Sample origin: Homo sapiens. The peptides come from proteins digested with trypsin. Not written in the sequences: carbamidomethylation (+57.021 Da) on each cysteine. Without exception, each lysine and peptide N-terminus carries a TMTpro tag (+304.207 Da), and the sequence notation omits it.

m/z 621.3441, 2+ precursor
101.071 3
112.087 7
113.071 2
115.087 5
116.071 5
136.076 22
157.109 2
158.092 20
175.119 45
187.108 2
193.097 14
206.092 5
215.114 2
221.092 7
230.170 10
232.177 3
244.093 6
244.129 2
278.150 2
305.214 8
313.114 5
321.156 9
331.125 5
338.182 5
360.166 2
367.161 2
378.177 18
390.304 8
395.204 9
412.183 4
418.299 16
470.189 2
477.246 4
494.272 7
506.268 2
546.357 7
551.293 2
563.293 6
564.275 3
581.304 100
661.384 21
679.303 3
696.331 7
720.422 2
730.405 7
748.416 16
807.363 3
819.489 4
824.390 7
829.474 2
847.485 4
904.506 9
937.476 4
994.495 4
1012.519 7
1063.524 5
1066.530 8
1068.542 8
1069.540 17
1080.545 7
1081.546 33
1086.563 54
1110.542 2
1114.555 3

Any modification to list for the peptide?
No.

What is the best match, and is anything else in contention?
LQDSVGYR (prob. 99%)

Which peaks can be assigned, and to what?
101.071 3 Q immonium
112.087 7 R-NH3 immonium
113.071 2 unknown
115.087 5 unknown
116.071 5 unknown
136.076 22 Y immonium
157.109 2 y1-H2O
158.092 20 y1-NH3
175.119 45 y1
187.108 2 int. SV
193.097 14 int. GY-CO
206.092 5 unknown
215.114 2 unknown
221.092 7 int. GY
230.170 10 unknown
232.177 3 unknown
244.093 6 int. QD
244.129 2 int. SVG
278.150 2 unknown
305.214 8 tag ion
313.114 5 int. QDS-H2O
321.156 9 y2-NH3
331.125 5 int. QDS
338.182 5 y2
360.166 2 unknown
367.161 2 unknown
378.177 18 y3-NH3
390.304 8 a1
395.204 9 y3
412.183 4 unknown
418.299 16 b1
470.189 2 unknown
477.246 4 y4-NH3
494.272 7 y4
506.268 2 unknown
546.357 7 b2
551.293 2 unknown
563.293 6 y5-H2O
564.275 3 y5-NH3
581.304 100 y5
661.384 21 b3
679.303 3 y6-NH3
696.331 7 y6
720.422 2 a4
730.405 7 b4-H2O
748.416 16 b4
807.363 3 y7-NH3
819.489 4 a5
824.390 7 y7
829.474 2 b5-H2O
847.485 4 b5
904.506 9 b6
937.476 4 unknown
994.495 4 unknown
1012.519 7 unknown
1063.524 5 unknown
1066.530 8 unknown
1068.542 8 unknown
1069.540 17 unknown
1080.545 7 unknown
1081.546 33 unknown
1086.563 54 unknown
1110.542 2 unknown
1114.555 3 unknown

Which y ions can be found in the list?
y1, y2, y3, y4, y5, y6 and y7.

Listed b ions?
b1, b2, b3, b4, b5 and b6.